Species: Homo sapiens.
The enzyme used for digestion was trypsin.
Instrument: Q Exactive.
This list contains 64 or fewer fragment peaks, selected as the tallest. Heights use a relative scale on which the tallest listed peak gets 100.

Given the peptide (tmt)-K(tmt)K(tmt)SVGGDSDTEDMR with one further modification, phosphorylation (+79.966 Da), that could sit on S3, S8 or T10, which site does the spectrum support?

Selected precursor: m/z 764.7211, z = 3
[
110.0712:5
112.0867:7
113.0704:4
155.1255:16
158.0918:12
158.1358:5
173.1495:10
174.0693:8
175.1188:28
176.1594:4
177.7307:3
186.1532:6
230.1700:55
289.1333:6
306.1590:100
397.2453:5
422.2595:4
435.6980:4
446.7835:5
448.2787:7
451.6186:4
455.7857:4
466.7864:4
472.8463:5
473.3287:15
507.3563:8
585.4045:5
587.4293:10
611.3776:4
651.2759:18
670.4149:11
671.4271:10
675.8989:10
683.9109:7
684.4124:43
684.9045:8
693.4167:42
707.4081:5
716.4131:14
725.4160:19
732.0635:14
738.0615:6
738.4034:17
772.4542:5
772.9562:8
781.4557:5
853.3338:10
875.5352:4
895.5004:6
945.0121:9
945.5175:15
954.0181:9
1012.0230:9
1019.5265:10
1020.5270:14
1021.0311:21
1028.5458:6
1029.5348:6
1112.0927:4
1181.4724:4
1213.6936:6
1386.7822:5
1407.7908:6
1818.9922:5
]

The modification is on S3: (tmt)-K(tmt)K(tmt)S(ph)VGGDSDTEDMR. The observation of y7 at 853.3338 and y11 at 1181.4724 is consistent with S3 and inconsistent with S8. Checked against y5 at 651.2759, y7 at 853.3338 and y11 at 1181.4724: S3 fits, no fit for T10.

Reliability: near certain
Assigned peaks: y1 +R at 175.12, y2 +M at 306.16, y5 +TED at 651.28, y7 +SD at 853.33, y11 at 1181.47, b1 +(tmt)-K(tmt) at 587.43, b2++ +K(tmt) at 472.85, y1-NH3 at 158.09, y2-NH3 at 289.13, b3-H3PO4++ at 507.36, b5-H3PO4++ at 585.40, b7-H3PO4++ at 671.43, b9-H3PO4++ at 772.45, b12-H3PO4++ at 945.01, precursor-H3PO4+++ at 732.06, R-NH3 immonium at 112.09, cleaved tag at 230.17, b9-H3PO4++ 13C at 772.96, b12-H3PO4++ 13C at 945.52